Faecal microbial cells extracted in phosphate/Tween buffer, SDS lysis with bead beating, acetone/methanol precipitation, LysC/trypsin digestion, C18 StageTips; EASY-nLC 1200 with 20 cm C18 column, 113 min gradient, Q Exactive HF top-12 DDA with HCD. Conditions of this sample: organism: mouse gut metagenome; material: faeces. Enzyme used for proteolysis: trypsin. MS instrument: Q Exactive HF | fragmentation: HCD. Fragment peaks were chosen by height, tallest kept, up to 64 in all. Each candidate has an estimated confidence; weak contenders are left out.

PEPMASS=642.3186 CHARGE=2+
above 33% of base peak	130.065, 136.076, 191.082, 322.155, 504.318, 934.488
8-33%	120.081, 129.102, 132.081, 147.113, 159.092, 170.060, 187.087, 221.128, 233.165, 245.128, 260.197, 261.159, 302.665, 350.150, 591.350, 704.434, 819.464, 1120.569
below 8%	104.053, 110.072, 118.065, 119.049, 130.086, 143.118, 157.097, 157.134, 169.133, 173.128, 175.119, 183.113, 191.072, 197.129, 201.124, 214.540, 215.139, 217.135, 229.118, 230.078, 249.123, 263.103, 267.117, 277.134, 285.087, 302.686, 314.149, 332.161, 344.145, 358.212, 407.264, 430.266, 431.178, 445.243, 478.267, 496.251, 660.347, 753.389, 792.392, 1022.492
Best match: YWDDISPFIK
Chance of being right: 75%
Not ruled out: YWDDLSPFIK (confidence 20%)
I/L variants: identical fragment masses.
What each peak is for the first candidate: 147.113 y(1) +K | 260.197 y(2) +I | 407.264 y(3) +F | 504.318 y(4) +P | 591.350 y(5) +S | 704.434 y(6) +I | 819.464 y(7) +D | 934.488 y(8) +D | 1120.569 y(9) +W | 350.150 b(2) +YW | 129.102 y(1)-H2O | 130.086 y(1)-NH3 | 322.155 a(2) | 173.128 int(IS-CO) | 183.113 int(IS-H2O) | 201.124 int(IS) | 217.135 int(PF-CO) | 229.118 int(DI) | 233.165 int(FI-CO) | 245.128 int(PF) | 261.159 int(FI) | 314.149 int(SPF-H2O) | 332.161 int(SPF) | 344.145 int(DDI) | 358.212 int(PFI) | 431.178 int(DDIS) | 445.243 int(ISPF) | 120.081 imm(F) | 136.076 imm(Y) | 159.092 imm(W)